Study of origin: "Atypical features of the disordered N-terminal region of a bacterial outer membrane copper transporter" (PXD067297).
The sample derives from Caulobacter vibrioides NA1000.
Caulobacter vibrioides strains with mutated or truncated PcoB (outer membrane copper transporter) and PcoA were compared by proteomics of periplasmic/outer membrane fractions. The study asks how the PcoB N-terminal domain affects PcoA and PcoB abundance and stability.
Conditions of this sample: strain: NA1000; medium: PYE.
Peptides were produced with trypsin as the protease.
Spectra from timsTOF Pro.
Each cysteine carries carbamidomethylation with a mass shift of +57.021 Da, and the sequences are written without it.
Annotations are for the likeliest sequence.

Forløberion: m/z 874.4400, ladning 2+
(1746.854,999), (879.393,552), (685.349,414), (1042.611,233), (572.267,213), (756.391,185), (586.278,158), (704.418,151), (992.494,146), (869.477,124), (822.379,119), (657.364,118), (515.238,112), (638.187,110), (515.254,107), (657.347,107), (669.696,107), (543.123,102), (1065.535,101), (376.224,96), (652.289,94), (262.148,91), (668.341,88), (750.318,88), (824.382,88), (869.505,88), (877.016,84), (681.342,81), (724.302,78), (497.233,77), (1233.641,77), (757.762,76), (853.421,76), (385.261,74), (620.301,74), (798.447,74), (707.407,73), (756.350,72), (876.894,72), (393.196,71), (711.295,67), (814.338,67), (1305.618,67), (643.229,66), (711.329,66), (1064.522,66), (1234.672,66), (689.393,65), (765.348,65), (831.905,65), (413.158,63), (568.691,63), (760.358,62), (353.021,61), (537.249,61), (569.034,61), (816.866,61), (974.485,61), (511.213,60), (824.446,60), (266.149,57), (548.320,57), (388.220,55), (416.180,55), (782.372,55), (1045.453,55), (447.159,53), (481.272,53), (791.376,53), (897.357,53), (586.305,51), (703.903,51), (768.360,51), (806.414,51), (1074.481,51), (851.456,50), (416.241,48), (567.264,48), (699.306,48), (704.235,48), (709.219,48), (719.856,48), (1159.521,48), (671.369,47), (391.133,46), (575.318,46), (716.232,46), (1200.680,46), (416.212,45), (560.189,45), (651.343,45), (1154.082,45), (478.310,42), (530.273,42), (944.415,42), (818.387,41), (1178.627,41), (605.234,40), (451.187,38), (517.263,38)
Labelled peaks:
- 262.15: y(2)
- 393.20: y(3)
- 765.35: y(7)
- 822.38: y(8)
- 879.39: y(9)
- 992.49: y(10)
- 1233.64: y(13)
- 515.25: b(6)
- 572.27: b(7)
- 685.35: b(8)
- 756.39: b(9)
- 869.48: b(10)
- 974.49: y(10)-H2O
- 497.23: b(6)-H2O
- 851.46: b(10)-H2O
Candidates: {"VASGEAGLAIGGGVESMSR": "confident, 99%"}
Chemical formula: C71H122N22O27S | Precursor error: +4.8 ppm | Cleavages seen: 9 of 18 | Source protein: 3-ketoacyl-CoA thiolase (CCNA_00075, A0A0H3C565) | Position in protein: 105-123 | Species: Caulobacter vibrioides | Precursor neutral mass: 1746.865 Da | Order taken from the database: V1-A6, G13-S16, S18-R19